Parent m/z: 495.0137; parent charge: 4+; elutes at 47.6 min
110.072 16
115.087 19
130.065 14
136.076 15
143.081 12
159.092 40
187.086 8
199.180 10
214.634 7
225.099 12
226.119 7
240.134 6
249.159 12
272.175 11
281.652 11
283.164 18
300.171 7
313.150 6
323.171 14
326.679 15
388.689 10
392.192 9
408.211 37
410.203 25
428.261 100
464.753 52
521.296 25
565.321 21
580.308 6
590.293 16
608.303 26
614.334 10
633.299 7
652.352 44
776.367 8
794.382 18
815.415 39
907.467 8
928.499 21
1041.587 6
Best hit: AAPPQSPTWLLYSHPVGR
Certainty: 99%
Not ruled out: -
PTMs: none
Calculated mass: 1976.0268 Da
Error: -0.6 ppm
Species: Homo sapiens
Measured neutral mass: 1976.026 Da
Ions assigned:
110.072 16 immonium H
115.087 19 a2
130.065 14 ?
136.076 15 immonium Y
143.081 12 b2
159.092 40 immonium W
187.086 8 ?
199.180 10 ?
214.634 7 y4++
225.099 12 int(SH)
226.119 7 int(PQ)
240.134 6 b3
249.159 12 ?
272.175 11 int(WL-CO)
281.652 11 ?
283.164 18 y5++
300.171 7 int(WL)
313.150 6 int(PQS)
323.171 14 int(PPQ)
326.679 15 y6++
388.689 10 ?
392.192 9 ?
408.211 37 y7++
410.203 25 int(PPQS)
428.261 100 y4
464.753 52 y8++
521.296 25 y9++
565.321 21 y5
580.308 6 ?
590.293 16 ?
608.303 26 int(PPQSPT)
614.334 10 y10++
633.299 7 ?
652.352 44 y6
776.367 8 ?
794.382 18 ?
815.415 39 y7
907.467 8 ?
928.499 21 y8
1041.587 6 y9

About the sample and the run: The sample derives from Homo sapiens. MS/MS fragmentation: HCD.